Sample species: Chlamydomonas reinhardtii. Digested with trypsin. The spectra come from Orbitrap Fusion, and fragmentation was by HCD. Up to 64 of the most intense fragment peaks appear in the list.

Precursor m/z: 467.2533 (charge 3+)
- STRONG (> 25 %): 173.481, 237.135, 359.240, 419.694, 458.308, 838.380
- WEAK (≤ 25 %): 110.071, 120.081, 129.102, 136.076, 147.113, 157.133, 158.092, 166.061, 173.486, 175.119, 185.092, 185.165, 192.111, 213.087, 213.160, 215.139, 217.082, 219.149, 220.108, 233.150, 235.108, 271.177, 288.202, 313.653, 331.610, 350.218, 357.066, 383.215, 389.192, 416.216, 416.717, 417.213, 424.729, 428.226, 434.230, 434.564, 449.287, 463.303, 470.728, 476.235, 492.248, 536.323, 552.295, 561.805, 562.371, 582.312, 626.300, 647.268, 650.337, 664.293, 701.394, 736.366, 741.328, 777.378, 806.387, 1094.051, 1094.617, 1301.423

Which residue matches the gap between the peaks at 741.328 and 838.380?
Gap of 97.052 observed, consistent with residue mass 97.053 for proline (P).

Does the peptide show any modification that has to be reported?
No.

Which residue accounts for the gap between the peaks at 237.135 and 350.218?
The peaks are 113.083 apart, matching leucine or isoleucine (L/I) with residue mass 113.084.

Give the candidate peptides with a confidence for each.
  VHIVLPDGGEHAR - 0.99

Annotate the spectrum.
110.071	H immonium
158.092	y1-17
175.119	y1
192.111	y3^2+
237.135	b2
313.653	y6^2+
350.218	b3
383.215	y3
419.694	y8^2+
434.230	y12^3+
434.564	y12^3+ isotope
449.287	b4
463.303	internal HIVL
476.235	y9^2+
562.371	b5
582.312	y11^2+
626.300	y6
741.328	y7
838.380	y8